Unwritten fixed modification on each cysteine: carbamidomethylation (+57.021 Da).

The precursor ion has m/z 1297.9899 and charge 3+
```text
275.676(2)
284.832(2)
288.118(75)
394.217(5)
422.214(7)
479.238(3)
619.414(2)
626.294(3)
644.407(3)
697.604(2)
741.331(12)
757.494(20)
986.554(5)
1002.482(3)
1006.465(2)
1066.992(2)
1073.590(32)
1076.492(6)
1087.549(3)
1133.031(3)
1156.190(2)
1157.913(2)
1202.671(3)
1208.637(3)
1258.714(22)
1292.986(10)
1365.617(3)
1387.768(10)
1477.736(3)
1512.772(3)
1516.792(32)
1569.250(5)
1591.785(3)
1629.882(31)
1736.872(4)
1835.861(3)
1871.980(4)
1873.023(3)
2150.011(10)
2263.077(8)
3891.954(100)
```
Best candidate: GNLHGFDQHMNLLLEDSVEILEEGKSNDLGTIVVR - highly likely, 90%
Share of listed intensity explained: 69%
Backbone bonds with an ion: 15 of 34
Precursor neutral mass: 3890.948 Da
Residues the ladder does not order: G1-H4, Q8-H9, M10-V18, G24-K25, N27-D28, G30-R35
Peak identities:
- 644.407: y6
- 757.494: y7
- 986.554: y9
- 1073.590: y10
- 1258.714: y12
- 1387.768: y13
- 1516.792: y14
- 1629.882: y15
- 1871.980: y17
- 422.214: b4
- 479.238: b5
- 626.294: b6
- 741.331: b7
- 1006.465: b9
- 2150.011: b19
- 2263.077: b20
- 1002.482: b18-NH3++
- 1066.992: b19-NH3++
- 394.217: a4
- 3891.954: precursor

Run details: Organism(s): Nitrososphaera viennensis EN76. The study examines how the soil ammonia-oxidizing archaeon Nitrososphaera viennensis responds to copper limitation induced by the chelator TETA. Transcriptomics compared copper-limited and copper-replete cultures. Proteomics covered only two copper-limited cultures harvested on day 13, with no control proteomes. The sample: strain: EN76; material: cells; treatment: copper limitation (TETA chelator); time: 13 days; extract: TRIzol protein extract. Protein cleavage by trypsin. The instrument used was Q Exactive Plus. Fragment peaks have been charge-reduced to 1+ wherever their charge could be determined.